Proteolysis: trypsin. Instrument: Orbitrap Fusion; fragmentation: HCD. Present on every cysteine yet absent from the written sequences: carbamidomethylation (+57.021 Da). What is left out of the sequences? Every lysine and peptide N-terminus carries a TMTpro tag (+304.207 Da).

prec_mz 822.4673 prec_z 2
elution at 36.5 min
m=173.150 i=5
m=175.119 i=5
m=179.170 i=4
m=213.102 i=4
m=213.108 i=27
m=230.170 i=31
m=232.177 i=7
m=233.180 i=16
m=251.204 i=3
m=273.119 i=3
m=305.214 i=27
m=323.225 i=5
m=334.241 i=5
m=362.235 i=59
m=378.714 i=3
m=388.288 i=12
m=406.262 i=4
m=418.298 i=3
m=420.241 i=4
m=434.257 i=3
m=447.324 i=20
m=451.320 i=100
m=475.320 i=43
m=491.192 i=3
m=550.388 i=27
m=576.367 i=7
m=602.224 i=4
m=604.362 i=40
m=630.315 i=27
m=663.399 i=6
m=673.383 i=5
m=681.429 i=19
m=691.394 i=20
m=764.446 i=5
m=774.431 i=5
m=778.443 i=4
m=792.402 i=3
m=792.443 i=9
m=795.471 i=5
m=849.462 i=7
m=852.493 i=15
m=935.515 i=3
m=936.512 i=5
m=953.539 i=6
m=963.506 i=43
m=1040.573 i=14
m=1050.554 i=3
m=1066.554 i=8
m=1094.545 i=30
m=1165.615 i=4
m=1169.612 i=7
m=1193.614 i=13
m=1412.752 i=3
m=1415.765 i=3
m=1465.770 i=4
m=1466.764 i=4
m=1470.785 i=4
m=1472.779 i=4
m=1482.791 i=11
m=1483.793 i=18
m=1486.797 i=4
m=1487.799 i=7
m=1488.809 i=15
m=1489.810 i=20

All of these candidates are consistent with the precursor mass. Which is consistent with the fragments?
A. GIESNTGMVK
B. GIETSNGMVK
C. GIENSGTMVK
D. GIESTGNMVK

Candidate D. Number of matched b and y ions: 13 for A, 13 for B, 11 for C and 17 for D.

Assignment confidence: almost certain
Annotated peaks: [(451.320, "y1"), (362.235, "b1"), (475.320, "b2"), (963.506, "b7"), (604.362, "b3"), (1094.545, "b8"), (550.388, "y2"), (305.214, "intact tag"), (691.394, "b4"), (447.324, "a2"), (681.429, "y3"), (852.493, "y5"), (1040.573, "y7"), (1193.614, "b9"), (792.443, "b5"), (1066.554, "a8"), (849.462, "b6"), (1169.612, "y8"), (576.367, "a3"), (953.539, "y6"), (663.399, "a4"), (774.431, "b5-H2O"), (673.383, "b4-H2O"), (936.512, "y6-NH3"), (795.471, "y4"), (334.241, "a1"), (764.446, "a5"), (1165.615, "a9"), (778.443, "y4-NH3"), (273.119, "internal TGN"), (935.515, "a7")]